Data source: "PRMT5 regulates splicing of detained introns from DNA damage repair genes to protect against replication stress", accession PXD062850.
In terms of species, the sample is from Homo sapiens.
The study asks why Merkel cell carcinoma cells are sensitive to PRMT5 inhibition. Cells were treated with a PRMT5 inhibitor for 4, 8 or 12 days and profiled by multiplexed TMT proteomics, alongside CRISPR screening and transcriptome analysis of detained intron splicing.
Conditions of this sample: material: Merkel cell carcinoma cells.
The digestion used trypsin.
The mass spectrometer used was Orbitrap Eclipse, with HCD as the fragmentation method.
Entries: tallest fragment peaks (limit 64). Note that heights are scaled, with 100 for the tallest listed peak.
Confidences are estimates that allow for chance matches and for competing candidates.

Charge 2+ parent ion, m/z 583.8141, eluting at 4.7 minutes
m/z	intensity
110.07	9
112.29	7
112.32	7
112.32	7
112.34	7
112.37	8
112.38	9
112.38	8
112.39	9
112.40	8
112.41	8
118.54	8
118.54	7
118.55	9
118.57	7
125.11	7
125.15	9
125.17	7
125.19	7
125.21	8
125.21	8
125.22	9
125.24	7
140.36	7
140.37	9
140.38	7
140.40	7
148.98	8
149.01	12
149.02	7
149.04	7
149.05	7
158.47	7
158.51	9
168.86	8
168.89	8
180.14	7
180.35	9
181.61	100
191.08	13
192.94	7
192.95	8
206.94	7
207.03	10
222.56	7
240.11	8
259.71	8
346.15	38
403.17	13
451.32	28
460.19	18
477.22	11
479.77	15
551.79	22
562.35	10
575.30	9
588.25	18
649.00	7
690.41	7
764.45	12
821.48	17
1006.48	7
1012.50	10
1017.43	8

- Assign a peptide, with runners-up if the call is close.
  {"[Acetyl]-MATGGQQK[TMTpro]": 0.90}

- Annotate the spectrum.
  346.15	b3
451.32	y1
460.19	b5
588.25	b6
821.48	y5
403.17	b4
764.45	y4
562.35	y2-NH3
575.30	parent-NH3 2+
690.41	y3-NH3

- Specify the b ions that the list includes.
  b3, b4, b5 and b6.

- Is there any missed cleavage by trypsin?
  No, none.

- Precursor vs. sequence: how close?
  Calculated m/z 583.8116 implies an error of +4.3 ppm.

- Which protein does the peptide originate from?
  Solute carrier family 25 member 33 (SLC25A33, Q9BSK2), residues 1 to 8.